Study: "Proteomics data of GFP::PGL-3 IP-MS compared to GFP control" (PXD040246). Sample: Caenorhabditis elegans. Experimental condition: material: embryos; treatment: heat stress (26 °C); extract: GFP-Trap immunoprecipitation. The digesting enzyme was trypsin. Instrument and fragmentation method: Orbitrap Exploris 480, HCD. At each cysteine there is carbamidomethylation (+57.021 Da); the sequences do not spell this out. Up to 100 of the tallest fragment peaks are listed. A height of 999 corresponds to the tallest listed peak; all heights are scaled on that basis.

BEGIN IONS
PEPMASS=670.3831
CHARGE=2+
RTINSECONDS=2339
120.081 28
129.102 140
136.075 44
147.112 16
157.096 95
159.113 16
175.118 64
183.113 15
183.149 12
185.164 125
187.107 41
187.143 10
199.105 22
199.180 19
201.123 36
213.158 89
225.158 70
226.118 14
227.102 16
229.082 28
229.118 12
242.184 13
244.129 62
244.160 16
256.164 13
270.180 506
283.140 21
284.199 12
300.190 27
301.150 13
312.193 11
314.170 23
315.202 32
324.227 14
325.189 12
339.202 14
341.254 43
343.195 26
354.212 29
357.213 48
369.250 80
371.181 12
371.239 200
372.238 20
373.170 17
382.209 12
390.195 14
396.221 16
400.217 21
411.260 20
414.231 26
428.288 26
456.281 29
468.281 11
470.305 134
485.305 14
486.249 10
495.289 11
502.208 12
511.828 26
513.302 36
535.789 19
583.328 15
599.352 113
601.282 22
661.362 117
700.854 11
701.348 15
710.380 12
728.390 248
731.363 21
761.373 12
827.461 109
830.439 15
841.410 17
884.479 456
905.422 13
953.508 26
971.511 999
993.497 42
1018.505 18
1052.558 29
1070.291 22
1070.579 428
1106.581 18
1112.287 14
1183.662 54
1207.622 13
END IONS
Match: GVIVSGVEEVPVR (prob. 0.99)
Explained intensity: 81%
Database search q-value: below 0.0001
Taxon: Caenorhabditis elegans
Neutral mass: 1338.752 Da
Marked peaks: 175.118 -> y(1), 371.239 -> y(3), 470.305 -> y(4), 599.352 -> y(5), 728.390 -> y(6), 827.461 -> y(7), 414.231 -> y(7)²⁺, 884.479 -> y(8), 971.511 -> y(9), 1070.579 -> y(10), 535.789 -> y(10)²⁺, 1183.662 -> y(11), 157.096 -> b(2), 270.180 -> b(3), 369.250 -> b(4), 456.281 -> b(5), 513.302 -> b(6), 354.212 -> y(3)-NH3, 710.380 -> y(6)-H2O, 953.508 -> y(9)-H2O, 583.328 -> y(11)-H2O²⁺, 495.289 -> b(6)-H2O, 129.102 -> a(2), 242.184 -> a(3), 341.254 -> a(4), 428.288 -> a(5), 485.305 -> a(6), 159.113 -> int. VS-CO, 185.164 -> int. VI-CO, 187.107 -> int. VS, 201.123 -> int. VE-CO, 213.158 -> int. VI, 226.118 -> int. VSG-H2O, 229.118 -> int. VE, 244.129 -> int. VSG, 300.190 -> int. IVS, 343.195 -> int. VSGV, 357.213 -> int. IVSG, 373.170 -> int. SGVE